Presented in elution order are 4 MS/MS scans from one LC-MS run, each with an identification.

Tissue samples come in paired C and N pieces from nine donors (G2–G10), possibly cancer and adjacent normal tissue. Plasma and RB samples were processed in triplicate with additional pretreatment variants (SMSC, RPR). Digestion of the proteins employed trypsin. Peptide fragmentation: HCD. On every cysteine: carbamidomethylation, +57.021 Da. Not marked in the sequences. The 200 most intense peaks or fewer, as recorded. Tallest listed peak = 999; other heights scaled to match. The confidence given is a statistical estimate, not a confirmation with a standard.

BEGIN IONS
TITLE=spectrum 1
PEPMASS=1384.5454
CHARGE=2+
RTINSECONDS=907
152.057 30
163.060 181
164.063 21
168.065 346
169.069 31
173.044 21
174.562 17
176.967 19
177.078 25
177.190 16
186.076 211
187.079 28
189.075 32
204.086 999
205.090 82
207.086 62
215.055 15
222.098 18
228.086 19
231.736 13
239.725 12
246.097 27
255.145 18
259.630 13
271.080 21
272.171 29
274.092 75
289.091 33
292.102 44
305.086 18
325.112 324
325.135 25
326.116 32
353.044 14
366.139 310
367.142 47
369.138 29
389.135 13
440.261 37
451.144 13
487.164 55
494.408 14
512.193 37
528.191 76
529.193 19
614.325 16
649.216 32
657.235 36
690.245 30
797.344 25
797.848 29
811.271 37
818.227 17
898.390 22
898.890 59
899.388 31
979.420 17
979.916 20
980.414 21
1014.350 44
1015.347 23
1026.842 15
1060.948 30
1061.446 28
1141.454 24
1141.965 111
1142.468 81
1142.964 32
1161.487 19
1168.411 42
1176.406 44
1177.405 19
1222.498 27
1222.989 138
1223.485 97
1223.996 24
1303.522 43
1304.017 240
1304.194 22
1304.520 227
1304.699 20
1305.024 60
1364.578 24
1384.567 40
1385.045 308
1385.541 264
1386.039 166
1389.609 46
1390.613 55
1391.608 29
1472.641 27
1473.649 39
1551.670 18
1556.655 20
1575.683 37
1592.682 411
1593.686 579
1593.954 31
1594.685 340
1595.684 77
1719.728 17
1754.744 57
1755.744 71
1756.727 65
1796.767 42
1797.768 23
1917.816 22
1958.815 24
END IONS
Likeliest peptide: VESGENCSSPAPR with an N-glycan of about 1378 Da, composition not settled 90%
Identified fragments: 168.065 = HexNAc-2H2O, 169.069 = HexNAc-2H2O iso1, 186.076 = HexNAc-H2O, 187.079 = HexNAc-H2O iso1, 204.086 = HexNAc, 205.090 = HexNAc iso1, 255.145 = y2-NH3+, 272.171 = y2+, 366.139 = HexHexNAc, 367.142 = HexHexNAc iso1, 440.261 = y4+, 528.191 = Hex2HexNAc, 529.193 = Hex2HexNAc iso1, 614.325 = y6+, 898.390 = Y2++, 979.420 = Y3++, 979.916 = Y3++ iso1, 980.414 = Y3++ iso2, 1141.454 = Y5++, 1161.487 = y11+, 1389.609 = Y0+, 1390.613 = Y0+ iso1, 1391.608 = Y0+ iso2, 1592.682 = Y1+, 1593.686 = Y1+ iso1, 1594.685 = Y1+ iso2, 1595.684 = Y1+ iso3

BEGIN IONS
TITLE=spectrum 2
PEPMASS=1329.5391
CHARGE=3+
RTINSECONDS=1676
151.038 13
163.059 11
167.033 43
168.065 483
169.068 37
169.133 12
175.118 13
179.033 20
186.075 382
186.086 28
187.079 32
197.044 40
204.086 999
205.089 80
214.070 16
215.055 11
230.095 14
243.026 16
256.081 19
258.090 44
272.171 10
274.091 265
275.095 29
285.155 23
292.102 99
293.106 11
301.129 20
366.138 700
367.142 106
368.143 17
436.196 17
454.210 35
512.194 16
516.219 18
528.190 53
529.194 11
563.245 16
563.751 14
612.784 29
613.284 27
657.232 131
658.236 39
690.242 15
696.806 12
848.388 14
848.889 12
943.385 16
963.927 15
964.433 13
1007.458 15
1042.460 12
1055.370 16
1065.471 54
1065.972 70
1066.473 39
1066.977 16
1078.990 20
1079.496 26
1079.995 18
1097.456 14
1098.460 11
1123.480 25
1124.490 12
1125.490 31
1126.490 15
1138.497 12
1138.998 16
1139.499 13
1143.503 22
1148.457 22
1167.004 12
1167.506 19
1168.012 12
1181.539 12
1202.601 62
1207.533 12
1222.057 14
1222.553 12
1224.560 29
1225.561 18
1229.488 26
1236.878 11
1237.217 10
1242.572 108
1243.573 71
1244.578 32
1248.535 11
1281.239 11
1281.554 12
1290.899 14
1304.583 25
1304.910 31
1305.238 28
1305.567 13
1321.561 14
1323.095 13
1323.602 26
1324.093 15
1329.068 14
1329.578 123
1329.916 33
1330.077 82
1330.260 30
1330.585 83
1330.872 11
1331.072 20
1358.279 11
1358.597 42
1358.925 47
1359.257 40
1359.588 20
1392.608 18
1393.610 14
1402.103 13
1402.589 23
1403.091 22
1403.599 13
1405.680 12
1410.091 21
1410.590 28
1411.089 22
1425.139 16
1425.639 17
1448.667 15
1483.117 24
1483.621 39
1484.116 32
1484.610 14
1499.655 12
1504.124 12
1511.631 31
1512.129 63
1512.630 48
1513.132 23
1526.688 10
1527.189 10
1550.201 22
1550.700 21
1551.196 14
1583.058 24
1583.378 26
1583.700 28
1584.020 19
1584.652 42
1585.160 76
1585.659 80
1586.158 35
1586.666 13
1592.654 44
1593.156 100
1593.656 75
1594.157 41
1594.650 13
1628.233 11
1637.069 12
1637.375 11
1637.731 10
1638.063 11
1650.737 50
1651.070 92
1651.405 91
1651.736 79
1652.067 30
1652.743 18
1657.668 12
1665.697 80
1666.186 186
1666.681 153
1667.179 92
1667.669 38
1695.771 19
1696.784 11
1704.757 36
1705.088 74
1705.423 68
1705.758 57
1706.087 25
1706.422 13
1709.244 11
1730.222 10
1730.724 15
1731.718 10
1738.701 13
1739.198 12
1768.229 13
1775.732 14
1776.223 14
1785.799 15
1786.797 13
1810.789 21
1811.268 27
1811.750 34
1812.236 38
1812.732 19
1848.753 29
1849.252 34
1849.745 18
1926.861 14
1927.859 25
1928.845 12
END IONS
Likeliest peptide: GQVYLQCGTPCN(HexNAc4Hex5Fuc1NeuAc1)LTCR 90%
Identified fragments: 168.065 = HexNAc-2H2O, 169.068 = HexNAc-2H2O iso1, 175.118 = y1+, 186.075 = HexNAc-H2O, 186.086 = b2+, 187.079 = HexNAc-H2O iso1, 204.086 = HexNAc, 205.089 = HexNAc iso1, 230.095 = internal PC-CO, 258.090 = internal PC, 274.091 = NeuAc-H2O, 275.095 = NeuAc-H2O iso1, 285.155 = b3+, 292.102 = NeuAc, 293.106 = NeuAc iso1, 366.138 = HexHexNAc, 367.142 = HexHexNAc iso1, 368.143 = HexHexNAc iso2, 436.196 = y3+, 512.194 = HexHexNAcFuc, 528.190 = Hex2HexNAc, 529.194 = Hex2HexNAc iso1, 657.232 = HexHexNAcNeuAc, 658.236 = HexHexNAcNeuAc iso1, 963.927 = Y0++, 964.433 = Y0++ iso1, 1007.458 = b9+, 1065.471 = Y1++, 1065.972 = Y1++ iso1, 1066.473 = Y1++ iso2, 1066.977 = Y1++ iso3, 1138.497 = Y1+Fuc++, 1138.998 = Y1+Fuc++ iso1, 1139.499 = Y1+Fuc++ iso2, 1167.004 = Y2++, 1167.506 = Y2++ iso1, 1168.012 = Y2++ iso2, 1410.091 = Y5++, 1410.590 = Y5++ iso1, 1411.089 = Y5++ iso2, 1926.861 = Y0+, 1927.859 = Y0+ iso1

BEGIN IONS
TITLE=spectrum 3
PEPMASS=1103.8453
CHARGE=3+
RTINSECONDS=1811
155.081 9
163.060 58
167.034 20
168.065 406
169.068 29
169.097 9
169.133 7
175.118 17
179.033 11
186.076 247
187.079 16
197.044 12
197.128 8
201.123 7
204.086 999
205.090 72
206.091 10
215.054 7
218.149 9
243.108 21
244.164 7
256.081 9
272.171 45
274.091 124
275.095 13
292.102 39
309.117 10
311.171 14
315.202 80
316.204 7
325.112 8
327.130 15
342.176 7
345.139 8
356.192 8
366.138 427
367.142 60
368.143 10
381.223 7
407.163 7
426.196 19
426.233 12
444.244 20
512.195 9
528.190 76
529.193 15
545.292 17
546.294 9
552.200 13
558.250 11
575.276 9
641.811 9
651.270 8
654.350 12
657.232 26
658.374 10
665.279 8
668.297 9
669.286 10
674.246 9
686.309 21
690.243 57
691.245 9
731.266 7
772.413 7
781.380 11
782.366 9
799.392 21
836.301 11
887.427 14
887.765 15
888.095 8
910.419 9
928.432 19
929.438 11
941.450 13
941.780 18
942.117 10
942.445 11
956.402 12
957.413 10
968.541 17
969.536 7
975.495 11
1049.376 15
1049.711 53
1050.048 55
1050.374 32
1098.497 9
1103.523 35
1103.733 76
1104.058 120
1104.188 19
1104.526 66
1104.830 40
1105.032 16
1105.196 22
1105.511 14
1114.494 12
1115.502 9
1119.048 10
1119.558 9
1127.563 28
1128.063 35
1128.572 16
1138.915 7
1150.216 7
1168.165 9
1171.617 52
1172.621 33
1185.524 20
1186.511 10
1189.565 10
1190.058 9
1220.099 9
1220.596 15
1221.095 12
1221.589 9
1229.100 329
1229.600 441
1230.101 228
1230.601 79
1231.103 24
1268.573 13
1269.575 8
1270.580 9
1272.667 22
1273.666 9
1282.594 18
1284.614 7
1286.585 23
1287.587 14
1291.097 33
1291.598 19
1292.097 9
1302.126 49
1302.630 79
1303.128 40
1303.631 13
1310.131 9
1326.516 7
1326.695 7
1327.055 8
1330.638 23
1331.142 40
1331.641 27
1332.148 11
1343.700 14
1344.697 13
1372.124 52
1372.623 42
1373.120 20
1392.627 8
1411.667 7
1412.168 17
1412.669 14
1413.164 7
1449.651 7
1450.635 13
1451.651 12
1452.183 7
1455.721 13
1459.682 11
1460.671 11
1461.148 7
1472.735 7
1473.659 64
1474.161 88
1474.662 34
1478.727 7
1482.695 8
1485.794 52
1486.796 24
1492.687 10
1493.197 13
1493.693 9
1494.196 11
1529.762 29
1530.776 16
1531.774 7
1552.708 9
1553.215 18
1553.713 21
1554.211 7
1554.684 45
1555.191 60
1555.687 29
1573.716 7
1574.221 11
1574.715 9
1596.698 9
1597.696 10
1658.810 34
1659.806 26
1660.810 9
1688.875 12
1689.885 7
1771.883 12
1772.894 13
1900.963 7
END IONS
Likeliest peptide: ADGTVNQIEGEATPVNLTEPAK with an N-glycan of about 1054 Da, composition not settled, taking the precursor as the M+1 isotope peak 90%
Identified fragments: 168.065 = HexNAc-2H2O, 169.068 = HexNAc-2H2O iso1, 169.097 = internal PA, 169.133 = internal PV-CO, 186.076 = HexNAc-H2O, 187.079 = HexNAc-H2O iso1, 197.128 = internal PV, 201.123 = internal TV, 204.086 = HexNAc, 205.090 = HexNAc iso1, 206.091 = HexNAc iso2, 243.108 = internal NQ, 311.171 = internal PVN, 315.202 = y3+, 316.204 = y3+ iso1, 327.130 = b4-H2O+, 342.176 = internal VNQ, 356.192 = internal NQI, 366.138 = HexHexNAc, 367.142 = HexHexNAc iso1, 368.143 = HexHexNAc iso2, 426.196 = b5-H2O+, 426.233 = y4-H2O+, 444.244 = y4+, 528.190 = Hex2HexNAc, 529.193 = Hex2HexNAc iso1, 545.292 = y5+, 546.294 = y5+ iso1, 558.250 = b6+, 686.309 = b7+, 781.380 = b8-H2O+, 799.392 = b8+, 887.427 = Y2+++, 887.765 = Y2+++ iso1, 888.095 = Y2+++ iso2, 928.432 = b9+, 929.438 = b9+ iso1, 941.450 = Y3+++, 941.780 = Y3+++ iso1, 942.117 = Y3+++ iso2, 942.445 = Y3+++ iso3, 968.541 = y9+, 969.536 = y9+ iso1, 1114.494 = b11+, 1115.502 = b11+ iso1, 1127.563 = Y0++, 1128.063 = Y0++ iso1, 1128.572 = Y0++ iso2, 1185.524 = b12+, 1229.100 = Y1++, 1229.600 = Y1++ iso1, 1230.101 = Y1++ iso2, 1230.601 = Y1++ iso3, 1268.573 = b13-H2O+, 1269.575 = b13-H2O+ iso1, 1270.580 = b13-H2O+ iso2, 1286.585 = b13+, 1287.587 = b13+ iso1, 1330.638 = Y2++, 1331.142 = Y2++ iso1, 1331.641 = Y2++ iso2, 1332.148 = Y2++ iso3, 1455.721 = y14+, 1492.687 = Y4++, 1493.197 = Y4++ iso1, 1493.693 = Y4++ iso2, 1494.196 = Y4++ iso3

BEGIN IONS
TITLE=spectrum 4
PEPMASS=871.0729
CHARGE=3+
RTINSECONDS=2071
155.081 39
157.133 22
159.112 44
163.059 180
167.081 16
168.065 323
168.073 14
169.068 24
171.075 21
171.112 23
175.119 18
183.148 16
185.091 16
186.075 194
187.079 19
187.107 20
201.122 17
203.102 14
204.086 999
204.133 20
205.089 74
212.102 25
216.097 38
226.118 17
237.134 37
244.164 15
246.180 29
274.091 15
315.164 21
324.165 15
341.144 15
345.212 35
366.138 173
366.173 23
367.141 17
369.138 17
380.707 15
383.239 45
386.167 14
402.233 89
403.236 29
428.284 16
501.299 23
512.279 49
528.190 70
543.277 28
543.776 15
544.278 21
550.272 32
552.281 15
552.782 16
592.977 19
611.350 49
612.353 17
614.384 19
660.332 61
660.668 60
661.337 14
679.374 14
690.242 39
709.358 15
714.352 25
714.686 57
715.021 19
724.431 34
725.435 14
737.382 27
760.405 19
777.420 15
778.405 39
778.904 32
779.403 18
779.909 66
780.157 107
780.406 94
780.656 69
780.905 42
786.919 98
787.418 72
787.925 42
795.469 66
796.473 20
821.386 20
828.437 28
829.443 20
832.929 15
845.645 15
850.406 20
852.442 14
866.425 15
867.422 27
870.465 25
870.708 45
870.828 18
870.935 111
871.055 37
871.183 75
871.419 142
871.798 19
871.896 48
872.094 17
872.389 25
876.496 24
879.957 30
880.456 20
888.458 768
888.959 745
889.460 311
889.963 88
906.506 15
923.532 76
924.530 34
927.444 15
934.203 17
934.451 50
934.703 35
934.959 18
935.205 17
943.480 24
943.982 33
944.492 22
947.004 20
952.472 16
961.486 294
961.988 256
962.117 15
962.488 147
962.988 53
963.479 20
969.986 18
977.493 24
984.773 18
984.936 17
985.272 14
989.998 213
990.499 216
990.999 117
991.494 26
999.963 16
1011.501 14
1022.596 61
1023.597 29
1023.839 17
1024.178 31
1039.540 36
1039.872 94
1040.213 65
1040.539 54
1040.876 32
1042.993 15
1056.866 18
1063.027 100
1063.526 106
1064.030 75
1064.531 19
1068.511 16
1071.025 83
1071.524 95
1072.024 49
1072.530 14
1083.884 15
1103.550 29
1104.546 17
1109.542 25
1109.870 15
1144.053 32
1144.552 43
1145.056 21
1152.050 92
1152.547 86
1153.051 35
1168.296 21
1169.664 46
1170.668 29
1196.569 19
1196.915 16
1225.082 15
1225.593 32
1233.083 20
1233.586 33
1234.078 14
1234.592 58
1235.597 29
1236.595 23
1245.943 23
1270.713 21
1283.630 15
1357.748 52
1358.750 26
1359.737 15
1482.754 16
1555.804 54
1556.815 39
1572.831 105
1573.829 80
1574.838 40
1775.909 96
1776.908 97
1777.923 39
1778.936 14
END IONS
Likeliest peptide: TN(HexNAc2Hex3Fuc1)STFVQALVEHVK 90%
Identified fragments: 168.065 = HexNAc-2H2O, 169.068 = HexNAc-2H2O iso1, 186.075 = HexNAc-H2O, 187.079 = HexNAc-H2O iso1, 204.086 = HexNAc, 205.089 = HexNAc iso1, 216.097 = b2+, 237.134 = internal HV, 246.180 = y2+, 366.138 = HexHexNAc, 367.141 = HexHexNAc iso1, 383.239 = y3+, 512.279 = y4+, 528.190 = Hex2HexNAc, 611.350 = y5+, 612.353 = y5+ iso1, 660.332 = Y2+++, 660.668 = Y2+++ iso1, 714.352 = Y3+++, 714.686 = Y3+++ iso1, 715.021 = Y3+++ iso2, 724.431 = y6+, 725.435 = y6+ iso1, 786.919 = Y0++, 787.418 = Y0++ iso1, 787.925 = Y0++ iso2, 795.469 = y7+, 796.473 = y7+ iso1, 888.458 = Y1++, 888.959 = Y1++ iso1, 889.460 = Y1++ iso2, 889.963 = Y1++ iso3, 923.532 = y8+, 924.530 = y8+ iso1, 961.486 = Y1+Fuc++, 961.988 = Y1+Fuc++ iso1, 962.488 = Y1+Fuc++ iso2, 962.988 = Y1+Fuc++ iso3, 989.998 = Y2++, 990.499 = Y2++ iso1, 990.999 = Y2++ iso2, 991.494 = Y2++ iso3, 1022.596 = y9+, 1023.597 = y9+ iso1, 1063.027 = Y2+Fuc++, 1063.526 = Y2+Fuc++ iso1, 1064.030 = Y2+Fuc++ iso2, 1064.531 = Y2+Fuc++ iso3, 1071.025 = Y3++, 1071.524 = Y3++ iso1, 1072.024 = Y3++ iso2, 1072.530 = Y3++ iso3, 1152.050 = Y4++, 1152.547 = Y4++ iso1, 1153.051 = Y4++ iso2, 1169.664 = y10+, 1170.668 = y10+ iso1, 1233.083 = Y5++, 1233.586 = Y5++ iso1, 1234.078 = Y5++ iso2, 1270.713 = y11+, 1357.748 = y12+, 1358.750 = y12+ iso1, 1572.831 = Y0+, 1573.829 = Y0+ iso1, 1574.838 = Y0+ iso2, 1775.909 = Y1+, 1776.908 = Y1+ iso1, 1777.923 = Y1+ iso2, 1778.936 = Y1+ iso3